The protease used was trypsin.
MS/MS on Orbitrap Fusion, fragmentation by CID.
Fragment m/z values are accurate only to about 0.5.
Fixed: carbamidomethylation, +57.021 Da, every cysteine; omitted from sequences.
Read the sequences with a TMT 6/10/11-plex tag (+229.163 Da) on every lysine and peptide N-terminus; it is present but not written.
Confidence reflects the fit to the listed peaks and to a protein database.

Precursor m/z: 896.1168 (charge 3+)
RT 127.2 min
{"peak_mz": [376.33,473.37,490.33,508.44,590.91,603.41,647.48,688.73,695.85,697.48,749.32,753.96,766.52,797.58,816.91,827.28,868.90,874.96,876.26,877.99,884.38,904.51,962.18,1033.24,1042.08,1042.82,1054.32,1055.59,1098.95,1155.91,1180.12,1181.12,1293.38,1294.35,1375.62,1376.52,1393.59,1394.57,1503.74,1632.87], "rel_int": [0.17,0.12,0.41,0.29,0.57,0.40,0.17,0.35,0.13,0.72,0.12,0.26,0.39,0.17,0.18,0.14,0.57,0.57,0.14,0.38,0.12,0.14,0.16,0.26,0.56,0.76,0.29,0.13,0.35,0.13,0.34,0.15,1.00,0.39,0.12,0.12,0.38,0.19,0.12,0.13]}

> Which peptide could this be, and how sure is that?
VGECEASAM[Oxidation]LPLECQYLNK (confidence 99%)

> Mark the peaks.
376.33 (y1), 490.33 (y2), 590.91 (b9^2), 603.41 (y3), 647.48 (b10^2), 695.85 (b11^2), 697.48 (y9^2), 749.32 (y4-NH3), 753.96 (y10^2), 766.52 (y4), 816.91 (b13^2), 827.28 (y11^2), 876.26 (y5-H2O), 962.18 (b7), 1033.24 (b8), 1042.82 (b16^2), 1054.32 (y6), 1098.95 (b17^2), 1155.91 (b18^2), 1293.38 (b10), 1294.35 (b10+i), 1375.62 (y9-H2O), 1376.52 (y9-NH3), 1393.59 (y9), 1394.57 (y9+i), 1503.74 (b12)

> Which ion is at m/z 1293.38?
m/z 1293.38 is b10: the first 10 residues (VGECEASAML), charge 1+.